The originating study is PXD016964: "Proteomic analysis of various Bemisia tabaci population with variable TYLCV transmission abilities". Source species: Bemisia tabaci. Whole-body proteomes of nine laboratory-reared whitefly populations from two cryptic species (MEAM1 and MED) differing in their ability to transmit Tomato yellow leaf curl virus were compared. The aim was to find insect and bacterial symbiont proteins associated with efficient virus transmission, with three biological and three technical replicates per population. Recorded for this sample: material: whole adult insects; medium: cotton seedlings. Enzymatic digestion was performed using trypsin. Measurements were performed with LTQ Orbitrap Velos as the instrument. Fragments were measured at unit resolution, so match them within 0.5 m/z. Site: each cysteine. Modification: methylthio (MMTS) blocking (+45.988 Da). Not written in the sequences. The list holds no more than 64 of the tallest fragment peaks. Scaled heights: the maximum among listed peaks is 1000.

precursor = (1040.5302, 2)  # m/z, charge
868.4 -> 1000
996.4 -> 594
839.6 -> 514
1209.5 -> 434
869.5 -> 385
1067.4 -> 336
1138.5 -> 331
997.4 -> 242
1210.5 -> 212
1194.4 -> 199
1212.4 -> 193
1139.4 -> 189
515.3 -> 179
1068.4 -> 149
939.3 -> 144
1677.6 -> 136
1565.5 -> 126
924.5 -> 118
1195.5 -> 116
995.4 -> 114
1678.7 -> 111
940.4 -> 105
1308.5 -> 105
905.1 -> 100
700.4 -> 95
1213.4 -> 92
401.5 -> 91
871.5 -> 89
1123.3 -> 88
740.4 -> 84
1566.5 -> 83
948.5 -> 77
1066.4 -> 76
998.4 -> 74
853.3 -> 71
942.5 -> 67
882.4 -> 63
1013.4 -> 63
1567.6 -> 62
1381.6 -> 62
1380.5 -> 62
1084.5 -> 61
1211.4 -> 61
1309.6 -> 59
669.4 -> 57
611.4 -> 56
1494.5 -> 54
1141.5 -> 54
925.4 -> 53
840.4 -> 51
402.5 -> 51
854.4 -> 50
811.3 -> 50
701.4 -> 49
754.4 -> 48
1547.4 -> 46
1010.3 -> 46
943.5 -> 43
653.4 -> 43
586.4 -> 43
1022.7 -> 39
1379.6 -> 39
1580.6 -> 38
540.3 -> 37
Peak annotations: 515.3 y(5) | 586.4 y(6) | 700.4 y(8) | 868.4 y(10) | 939.3 y(11) | 996.4 y(12) | 1067.4 y(13) | 1138.5 y(14) | 1209.5 y(15) | 1308.5 y(16) | 1379.6 y(17) | 1580.6 y(20) | 1677.6 y(21) | 839.6 y(21)++ | 905.1 y(22)++ | 948.5 y(23)++ | 871.5 b(10) | 942.5 b(11) | 1013.4 b(12) | 1084.5 b(13) | 1141.5 b(14) | 1212.4 b(15) | 1380.5 b(17) | 1494.5 b(19) | 1565.5 b(20) | 853.3 b(10)-H2O | 995.4 b(12)-H2O | 1066.4 b(13)-H2O | 1194.4 b(15)-H2O | 701.4 y(8) M+1 | 854.4 b(10)-H2O M+1 | 869.5 y(10) M+1 | 940.4 y(11) M+1 | 943.5 b(11) M+1 | 997.4 y(12) M+1 | 1068.4 y(13) M+1 | 1139.4 y(14) M+1 | 1195.5 b(15)-H2O M+1 | 1210.5 y(15) M+1 | 1213.4 b(15) M+1 | 1381.6 b(17) M+1 | 1566.5 b(20) M+1 | 1678.7 y(21) M+1
Peptide matches:
1. LASMPSGGAVAAAGAPAGGAPAAEK (very strong, 99%)
Modified residues: none
Precursor mass error: +1.9 ppm
Share of listed intensity explained: 85%
Cleavages seen: 15 of 24
Source protein: Large ribosomal subunit protein P2 (BEMITA_LOCUS4854, A0A9P0EZK1)
Location: 61-85
Measured neutral mass: 2079.046 Da